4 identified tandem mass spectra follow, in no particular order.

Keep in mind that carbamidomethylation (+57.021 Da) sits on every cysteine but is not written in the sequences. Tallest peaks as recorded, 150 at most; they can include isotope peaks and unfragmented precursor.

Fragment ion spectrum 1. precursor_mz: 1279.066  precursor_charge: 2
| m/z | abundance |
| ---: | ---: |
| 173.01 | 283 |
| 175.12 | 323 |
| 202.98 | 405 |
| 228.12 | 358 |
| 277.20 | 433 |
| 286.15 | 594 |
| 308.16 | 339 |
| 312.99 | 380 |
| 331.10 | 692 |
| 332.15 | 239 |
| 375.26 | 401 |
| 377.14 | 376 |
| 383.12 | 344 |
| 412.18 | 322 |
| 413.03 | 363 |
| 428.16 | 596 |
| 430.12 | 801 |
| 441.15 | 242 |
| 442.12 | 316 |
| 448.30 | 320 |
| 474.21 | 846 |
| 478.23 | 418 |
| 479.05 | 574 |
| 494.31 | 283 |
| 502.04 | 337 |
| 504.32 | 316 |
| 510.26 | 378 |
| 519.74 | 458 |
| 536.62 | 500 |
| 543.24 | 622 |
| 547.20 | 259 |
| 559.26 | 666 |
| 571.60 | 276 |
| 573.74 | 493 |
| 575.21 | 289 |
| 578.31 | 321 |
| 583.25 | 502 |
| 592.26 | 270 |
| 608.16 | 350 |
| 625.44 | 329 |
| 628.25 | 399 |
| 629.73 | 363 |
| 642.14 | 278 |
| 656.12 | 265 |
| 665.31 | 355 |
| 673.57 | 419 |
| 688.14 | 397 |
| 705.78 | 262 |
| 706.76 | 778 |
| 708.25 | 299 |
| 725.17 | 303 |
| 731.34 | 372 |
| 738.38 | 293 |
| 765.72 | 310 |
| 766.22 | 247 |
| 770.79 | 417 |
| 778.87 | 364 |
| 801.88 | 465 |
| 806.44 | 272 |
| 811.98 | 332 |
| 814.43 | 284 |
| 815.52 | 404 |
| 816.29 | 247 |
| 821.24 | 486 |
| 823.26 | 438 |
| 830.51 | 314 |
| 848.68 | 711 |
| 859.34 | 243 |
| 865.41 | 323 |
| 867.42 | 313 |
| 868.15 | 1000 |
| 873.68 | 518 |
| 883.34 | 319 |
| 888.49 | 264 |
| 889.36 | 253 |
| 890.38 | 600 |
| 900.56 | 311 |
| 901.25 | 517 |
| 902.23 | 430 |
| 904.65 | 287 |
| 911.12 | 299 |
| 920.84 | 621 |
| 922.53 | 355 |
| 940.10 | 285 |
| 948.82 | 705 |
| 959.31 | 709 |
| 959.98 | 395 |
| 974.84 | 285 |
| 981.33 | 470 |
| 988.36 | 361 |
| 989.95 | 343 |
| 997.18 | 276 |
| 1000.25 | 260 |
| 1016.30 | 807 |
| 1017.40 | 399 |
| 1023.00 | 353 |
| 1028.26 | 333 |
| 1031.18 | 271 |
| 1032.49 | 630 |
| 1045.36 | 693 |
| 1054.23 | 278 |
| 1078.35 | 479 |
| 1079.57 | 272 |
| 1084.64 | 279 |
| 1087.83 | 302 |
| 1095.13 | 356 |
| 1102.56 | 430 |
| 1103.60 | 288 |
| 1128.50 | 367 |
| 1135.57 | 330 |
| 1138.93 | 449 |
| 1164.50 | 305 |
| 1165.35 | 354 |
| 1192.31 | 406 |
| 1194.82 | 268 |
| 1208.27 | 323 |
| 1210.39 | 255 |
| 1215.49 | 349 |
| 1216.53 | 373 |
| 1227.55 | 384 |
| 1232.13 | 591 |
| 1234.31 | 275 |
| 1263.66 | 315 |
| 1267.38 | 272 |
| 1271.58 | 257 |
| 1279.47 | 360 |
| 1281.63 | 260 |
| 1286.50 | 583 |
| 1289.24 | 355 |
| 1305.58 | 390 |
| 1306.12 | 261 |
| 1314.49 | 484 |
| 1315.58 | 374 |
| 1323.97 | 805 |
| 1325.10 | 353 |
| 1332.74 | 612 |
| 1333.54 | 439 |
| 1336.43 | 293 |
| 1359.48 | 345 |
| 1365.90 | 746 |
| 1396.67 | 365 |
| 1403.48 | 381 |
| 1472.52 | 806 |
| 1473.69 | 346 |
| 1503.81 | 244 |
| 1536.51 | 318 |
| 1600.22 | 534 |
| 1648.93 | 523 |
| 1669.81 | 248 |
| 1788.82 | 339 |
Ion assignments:
  175.12 y1
  474.21 y4
  731.34 y6
  988.36 y8
  1045.36 y9
  1536.51 y13
  202.98 b2
  331.10 b3
  430.12 b4
  543.24 b5
  922.53 b8
  412.18 b4-H2O
Match: DSQVLYTDVWASM[+15.9949]GQEQEANNR
Match confidence: 99%
From protein: Ornithine carbamoyltransferase (Tery_1323, Q116D0) | Position in protein: 216-237 | Taxon: Trichodesmium erythraeum | Stretches of unproven order: D1-S2, Y6-D8, W10-M13, Q15-E16, Q17-E18, A19-N21

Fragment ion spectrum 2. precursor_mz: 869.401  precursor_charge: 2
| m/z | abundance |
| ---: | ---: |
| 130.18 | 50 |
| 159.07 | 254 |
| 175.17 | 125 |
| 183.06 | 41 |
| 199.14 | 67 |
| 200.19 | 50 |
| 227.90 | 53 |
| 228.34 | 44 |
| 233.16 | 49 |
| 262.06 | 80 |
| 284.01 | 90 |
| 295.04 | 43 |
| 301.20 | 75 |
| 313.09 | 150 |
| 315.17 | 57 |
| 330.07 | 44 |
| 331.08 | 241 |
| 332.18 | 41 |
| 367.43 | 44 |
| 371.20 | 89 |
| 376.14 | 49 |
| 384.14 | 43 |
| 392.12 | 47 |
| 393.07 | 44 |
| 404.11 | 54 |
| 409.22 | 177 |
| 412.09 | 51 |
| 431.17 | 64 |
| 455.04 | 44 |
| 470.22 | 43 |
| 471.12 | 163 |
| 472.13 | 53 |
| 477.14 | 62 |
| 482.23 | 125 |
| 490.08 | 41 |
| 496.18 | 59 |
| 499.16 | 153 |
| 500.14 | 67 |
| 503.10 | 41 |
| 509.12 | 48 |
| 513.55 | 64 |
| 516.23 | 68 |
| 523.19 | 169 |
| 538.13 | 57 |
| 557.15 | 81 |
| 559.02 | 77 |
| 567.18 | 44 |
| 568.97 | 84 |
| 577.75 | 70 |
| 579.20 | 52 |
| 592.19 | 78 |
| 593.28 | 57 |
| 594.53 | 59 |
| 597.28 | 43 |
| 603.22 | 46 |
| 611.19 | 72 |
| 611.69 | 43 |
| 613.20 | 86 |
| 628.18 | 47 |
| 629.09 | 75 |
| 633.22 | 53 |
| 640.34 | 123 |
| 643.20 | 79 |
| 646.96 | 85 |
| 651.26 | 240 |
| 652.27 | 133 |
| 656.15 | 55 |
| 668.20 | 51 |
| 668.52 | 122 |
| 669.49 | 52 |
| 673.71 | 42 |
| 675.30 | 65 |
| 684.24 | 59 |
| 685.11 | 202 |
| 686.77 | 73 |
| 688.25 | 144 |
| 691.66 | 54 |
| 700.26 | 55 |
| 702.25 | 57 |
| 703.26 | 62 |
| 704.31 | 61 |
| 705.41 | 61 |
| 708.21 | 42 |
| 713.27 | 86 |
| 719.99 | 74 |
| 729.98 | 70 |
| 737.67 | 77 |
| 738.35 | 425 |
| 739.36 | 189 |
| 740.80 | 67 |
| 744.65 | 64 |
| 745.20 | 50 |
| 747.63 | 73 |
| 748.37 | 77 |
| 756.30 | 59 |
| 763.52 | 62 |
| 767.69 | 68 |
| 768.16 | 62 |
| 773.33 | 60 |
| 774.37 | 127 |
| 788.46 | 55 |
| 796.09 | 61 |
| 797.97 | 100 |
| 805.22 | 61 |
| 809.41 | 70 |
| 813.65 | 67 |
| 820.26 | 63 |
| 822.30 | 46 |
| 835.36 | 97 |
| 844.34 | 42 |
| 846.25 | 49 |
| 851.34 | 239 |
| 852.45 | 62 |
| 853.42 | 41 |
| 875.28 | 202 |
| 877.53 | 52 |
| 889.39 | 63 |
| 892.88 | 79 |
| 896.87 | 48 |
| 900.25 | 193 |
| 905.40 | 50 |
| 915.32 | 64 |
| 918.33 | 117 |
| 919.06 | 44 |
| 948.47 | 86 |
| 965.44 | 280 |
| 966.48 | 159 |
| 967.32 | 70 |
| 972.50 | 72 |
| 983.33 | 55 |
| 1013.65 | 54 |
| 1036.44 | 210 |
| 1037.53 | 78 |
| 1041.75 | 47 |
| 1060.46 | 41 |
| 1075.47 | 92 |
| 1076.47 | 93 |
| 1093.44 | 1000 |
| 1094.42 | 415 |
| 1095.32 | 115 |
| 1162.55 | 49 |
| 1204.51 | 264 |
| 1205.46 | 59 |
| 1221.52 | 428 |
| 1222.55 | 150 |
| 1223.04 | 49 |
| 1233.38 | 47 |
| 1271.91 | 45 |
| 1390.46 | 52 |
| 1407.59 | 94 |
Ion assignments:
  175.17 y1
  262.06 y2
  409.22 y3
  523.19 y4
  651.26 y6
  738.35 y7
  851.34 y8
  965.44 y9
  1036.44 y10
  1093.44 y11
  1221.52 y12
  1407.59 y13
  331.08 b3
  702.25 b6
  773.33 b7
  392.12 y3-NH3
  633.22 y6-H2O
  948.47 y9-NH3
  1075.47 y11-H2O
  1076.47 y11-NH3
  1204.51 y12-NH3
  313.09 b3-H2O
  499.16 b4-H2O
  628.18 b5-NH3
  684.24 b6-H2O
  685.11 b6-NH3
  756.30 b7-NH3
  983.33 b9-NH3
  159.07 imm(W)
  652.27 y6 isotope
  739.36 y7 isotope
  852.45 y8 isotope
  966.48 y9 isotope
  1037.53 y10 isotope
  1094.42 y11 isotope
  1205.46 y12-NH3 isotope
  1222.55 y12 isotope
Match: ESNWQGANLSGANFSR
Match confidence: 99%
From protein: Pentapeptide repeat (Tery_4098, Q10XB8) | Position in protein: 586-601 | Taxon: Trichodesmium erythraeum | Stretches of unproven order: E1-N3, G11-A12

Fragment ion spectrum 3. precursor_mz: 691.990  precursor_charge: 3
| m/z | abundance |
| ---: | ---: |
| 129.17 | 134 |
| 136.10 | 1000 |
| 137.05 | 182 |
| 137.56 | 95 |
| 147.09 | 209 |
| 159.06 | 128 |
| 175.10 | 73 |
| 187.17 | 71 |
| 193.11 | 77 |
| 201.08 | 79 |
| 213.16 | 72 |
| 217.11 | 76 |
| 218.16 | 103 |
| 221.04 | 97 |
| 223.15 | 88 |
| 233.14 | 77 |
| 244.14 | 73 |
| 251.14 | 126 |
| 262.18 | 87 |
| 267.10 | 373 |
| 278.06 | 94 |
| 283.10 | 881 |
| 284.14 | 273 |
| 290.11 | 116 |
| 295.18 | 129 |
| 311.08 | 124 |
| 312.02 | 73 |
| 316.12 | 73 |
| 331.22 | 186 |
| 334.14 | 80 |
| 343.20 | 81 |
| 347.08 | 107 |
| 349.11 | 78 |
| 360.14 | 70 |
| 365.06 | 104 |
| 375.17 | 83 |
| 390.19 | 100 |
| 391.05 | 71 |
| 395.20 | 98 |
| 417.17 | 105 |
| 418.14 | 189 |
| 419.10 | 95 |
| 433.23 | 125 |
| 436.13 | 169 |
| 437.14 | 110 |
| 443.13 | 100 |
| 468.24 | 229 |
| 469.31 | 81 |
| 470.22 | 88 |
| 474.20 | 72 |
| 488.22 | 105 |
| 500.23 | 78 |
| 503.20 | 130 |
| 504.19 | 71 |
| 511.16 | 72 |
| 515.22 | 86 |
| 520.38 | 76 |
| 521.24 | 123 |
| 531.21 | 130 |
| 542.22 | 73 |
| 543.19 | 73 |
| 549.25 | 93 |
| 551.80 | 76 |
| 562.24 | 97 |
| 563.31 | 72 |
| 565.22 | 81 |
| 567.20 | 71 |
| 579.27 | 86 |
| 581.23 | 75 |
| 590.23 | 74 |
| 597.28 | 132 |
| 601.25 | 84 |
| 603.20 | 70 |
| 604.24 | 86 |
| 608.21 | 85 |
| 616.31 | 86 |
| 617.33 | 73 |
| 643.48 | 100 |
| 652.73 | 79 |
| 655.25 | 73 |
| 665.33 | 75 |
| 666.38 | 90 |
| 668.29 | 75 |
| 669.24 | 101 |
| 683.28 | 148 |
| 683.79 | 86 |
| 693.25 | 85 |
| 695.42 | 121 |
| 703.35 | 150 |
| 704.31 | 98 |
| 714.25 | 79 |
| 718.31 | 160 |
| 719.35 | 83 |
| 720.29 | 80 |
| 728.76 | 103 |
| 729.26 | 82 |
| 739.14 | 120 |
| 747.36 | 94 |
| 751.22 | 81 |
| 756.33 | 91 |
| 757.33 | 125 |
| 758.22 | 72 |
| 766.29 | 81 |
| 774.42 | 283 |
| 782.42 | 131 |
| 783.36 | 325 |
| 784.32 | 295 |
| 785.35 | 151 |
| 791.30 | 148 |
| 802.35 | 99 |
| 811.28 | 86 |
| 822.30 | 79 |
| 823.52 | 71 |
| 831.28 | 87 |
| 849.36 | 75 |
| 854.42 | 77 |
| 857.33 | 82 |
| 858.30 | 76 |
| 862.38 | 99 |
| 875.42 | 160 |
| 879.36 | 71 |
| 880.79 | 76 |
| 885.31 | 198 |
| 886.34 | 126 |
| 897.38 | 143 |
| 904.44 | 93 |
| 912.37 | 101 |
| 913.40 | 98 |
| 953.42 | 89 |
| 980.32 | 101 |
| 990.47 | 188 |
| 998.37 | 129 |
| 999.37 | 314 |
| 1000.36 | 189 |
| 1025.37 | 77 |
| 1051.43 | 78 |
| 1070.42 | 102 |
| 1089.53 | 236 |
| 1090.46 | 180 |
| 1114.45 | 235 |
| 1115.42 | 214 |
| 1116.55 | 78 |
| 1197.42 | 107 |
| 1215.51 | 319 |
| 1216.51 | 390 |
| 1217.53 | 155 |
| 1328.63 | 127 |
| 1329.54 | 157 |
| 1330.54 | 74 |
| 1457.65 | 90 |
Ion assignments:
  147.09 y1
  218.16 y2
  331.22 y3
  468.24 y4
  597.28 y5
  783.36 y6
  912.37 y7
  999.37 y8
  500.23 y8++
  1114.45 y9
  1215.51 y10
  608.21 y10++
  1328.63 y11
  665.33 y11++
  728.76 y13++
  311.08 b2
  201.08 y2-NH3
  579.27 y5-H2O
  766.29 y6-NH3
  283.10 a2
  590.23 a5
  718.31 a7
  136.10 imm(Y)
  159.06 imm(W)
  469.31 y4 isotope
  1000.36 y8 isotope
Match: FYSGYGALTDSEWEHIAK
Match confidence: 99%
From protein: Alpha/beta hydrolase fold (Tery_4162, Q10X56) | Position in protein: 167-184 | Taxon: Trichodesmium erythraeum | Stretches of unproven order: F1-Y2, S3-Y5, G6-A7

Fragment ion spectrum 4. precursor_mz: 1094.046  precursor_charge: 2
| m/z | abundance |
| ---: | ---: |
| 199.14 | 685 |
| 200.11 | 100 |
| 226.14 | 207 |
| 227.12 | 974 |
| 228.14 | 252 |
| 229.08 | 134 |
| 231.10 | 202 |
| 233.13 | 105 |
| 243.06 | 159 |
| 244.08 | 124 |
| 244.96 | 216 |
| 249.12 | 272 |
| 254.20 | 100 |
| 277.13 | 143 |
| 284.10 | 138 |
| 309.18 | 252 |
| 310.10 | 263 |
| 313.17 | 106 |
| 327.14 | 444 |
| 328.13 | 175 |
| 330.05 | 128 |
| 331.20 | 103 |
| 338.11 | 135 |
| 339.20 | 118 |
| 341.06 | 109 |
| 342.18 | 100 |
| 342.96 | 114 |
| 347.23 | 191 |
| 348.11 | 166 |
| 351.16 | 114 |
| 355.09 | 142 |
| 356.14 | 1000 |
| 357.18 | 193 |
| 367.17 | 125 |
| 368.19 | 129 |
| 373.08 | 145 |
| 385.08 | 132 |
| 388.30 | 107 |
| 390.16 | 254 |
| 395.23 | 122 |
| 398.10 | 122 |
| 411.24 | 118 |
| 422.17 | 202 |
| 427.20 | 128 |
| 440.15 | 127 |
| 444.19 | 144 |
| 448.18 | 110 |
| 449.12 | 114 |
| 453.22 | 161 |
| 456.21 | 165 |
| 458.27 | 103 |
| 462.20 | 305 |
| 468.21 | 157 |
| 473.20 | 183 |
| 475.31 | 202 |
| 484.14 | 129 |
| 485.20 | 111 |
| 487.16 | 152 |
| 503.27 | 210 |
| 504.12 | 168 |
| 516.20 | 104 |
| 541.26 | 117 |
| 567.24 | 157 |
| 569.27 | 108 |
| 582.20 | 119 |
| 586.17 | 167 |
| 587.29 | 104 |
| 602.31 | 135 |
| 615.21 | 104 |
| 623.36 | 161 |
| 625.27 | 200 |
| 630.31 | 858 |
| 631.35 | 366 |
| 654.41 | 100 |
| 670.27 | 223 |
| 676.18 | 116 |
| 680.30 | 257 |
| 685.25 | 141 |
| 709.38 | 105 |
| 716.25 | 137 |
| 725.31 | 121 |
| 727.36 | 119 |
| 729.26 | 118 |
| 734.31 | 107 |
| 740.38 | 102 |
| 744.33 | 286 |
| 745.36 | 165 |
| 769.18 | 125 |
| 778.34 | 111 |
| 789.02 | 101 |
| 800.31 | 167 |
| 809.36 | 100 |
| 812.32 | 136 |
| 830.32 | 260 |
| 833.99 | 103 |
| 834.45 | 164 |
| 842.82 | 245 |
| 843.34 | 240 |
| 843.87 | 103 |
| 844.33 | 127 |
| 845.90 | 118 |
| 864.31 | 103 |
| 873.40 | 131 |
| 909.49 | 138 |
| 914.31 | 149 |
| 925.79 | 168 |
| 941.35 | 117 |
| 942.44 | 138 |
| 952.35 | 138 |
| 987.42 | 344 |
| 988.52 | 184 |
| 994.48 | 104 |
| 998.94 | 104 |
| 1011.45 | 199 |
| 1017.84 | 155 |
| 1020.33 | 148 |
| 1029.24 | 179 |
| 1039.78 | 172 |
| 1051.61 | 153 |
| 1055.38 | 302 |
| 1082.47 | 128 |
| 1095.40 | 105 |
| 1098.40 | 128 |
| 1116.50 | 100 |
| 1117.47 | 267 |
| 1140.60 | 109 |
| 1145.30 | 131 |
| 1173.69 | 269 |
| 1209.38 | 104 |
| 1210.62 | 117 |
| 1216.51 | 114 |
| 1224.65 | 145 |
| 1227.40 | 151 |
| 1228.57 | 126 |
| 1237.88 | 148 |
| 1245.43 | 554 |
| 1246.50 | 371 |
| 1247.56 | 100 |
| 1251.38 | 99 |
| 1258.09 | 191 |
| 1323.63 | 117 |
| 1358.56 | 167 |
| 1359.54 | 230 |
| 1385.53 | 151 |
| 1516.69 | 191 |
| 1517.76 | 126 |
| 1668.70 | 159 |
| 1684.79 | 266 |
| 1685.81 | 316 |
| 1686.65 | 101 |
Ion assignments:
  347.23 y3
  462.20 y4
  630.31 y6
  744.33 y7
  873.40 y8
  987.42 y9
  1116.50 y10
  1245.43 y11
  623.36 y11++
  1358.56 y12
  1516.69 y14
  1684.79 y16
  227.12 b2
  356.14 b3
  503.27 b4
  942.44 b9
  444.19 y4-H2O
  516.20 y5-NH3
  338.11 b3-H2O
  582.20 b5-H2O
  199.14 a2
  357.18 b3 isotope
  631.35 y6 isotope
  745.36 y7 isotope
  988.52 y9 isotope
  1246.50 y11 isotope
  1517.76 y14 isotope
  1685.81 y16 isotope
Match: ILEFPAGTIEENENPADTVK
Match confidence: 99%
From protein: NUDIX hydrolase (Tery_1124, Q116T8) | Position in protein: 84-103 | Taxon: Trichodesmium erythraeum | Stretches of unproven order: P5-A6, G7-T8, P15-A16, T18-K20

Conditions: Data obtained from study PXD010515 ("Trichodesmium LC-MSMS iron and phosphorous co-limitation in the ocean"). Sample species: Trichodesmium erythraeum IMS101. Recorded for this sample: strain: IMS101. Digestion enzyme: trypsin. Measurements were performed with Orbitrap Fusion as the instrument. Fragment m/z values are accurate only to about 0.5.